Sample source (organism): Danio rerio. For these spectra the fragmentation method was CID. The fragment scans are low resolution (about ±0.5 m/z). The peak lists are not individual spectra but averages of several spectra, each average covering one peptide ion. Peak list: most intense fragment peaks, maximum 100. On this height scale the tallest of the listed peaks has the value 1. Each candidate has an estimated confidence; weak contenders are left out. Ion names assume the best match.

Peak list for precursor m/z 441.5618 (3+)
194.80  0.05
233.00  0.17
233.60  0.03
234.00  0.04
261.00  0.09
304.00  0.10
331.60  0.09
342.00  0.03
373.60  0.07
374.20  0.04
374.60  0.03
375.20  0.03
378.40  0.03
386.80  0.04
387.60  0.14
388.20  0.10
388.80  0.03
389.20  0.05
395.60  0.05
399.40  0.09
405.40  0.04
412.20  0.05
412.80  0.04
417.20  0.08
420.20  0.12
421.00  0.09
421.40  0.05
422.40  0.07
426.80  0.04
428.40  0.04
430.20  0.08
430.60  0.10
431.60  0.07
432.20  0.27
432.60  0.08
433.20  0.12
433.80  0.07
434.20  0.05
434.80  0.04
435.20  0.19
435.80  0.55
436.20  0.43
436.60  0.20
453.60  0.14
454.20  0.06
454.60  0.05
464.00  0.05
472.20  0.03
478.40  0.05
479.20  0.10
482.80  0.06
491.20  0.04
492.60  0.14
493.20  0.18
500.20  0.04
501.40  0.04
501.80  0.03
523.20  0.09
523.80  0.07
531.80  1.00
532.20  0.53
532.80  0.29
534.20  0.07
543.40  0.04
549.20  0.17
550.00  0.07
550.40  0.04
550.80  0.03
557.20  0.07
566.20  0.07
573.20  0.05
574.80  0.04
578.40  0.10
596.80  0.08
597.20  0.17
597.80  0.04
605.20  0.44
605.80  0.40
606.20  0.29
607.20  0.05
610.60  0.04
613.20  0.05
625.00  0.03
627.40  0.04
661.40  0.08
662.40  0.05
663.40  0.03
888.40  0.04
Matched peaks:
233.00 a2
261.00 b2
304.00 y2
331.60 y5^2 or b5^2
387.60 b6^2
417.20 b3
435.20 y3
435.80 prec-H2O^3
453.60 y7^2
531.80 y8^2
549.20 y4
605.20 y9^2
661.40 b5
Top candidate: LFRPM(+15.99)LNMER
Confidence: firm
Chemical formula: C57H95N17O15S2
Calculated mass: 1321.6635 Da
Cleavages seen: 7 of 9
Residues the ladder does not order: P4-M5, E9-R10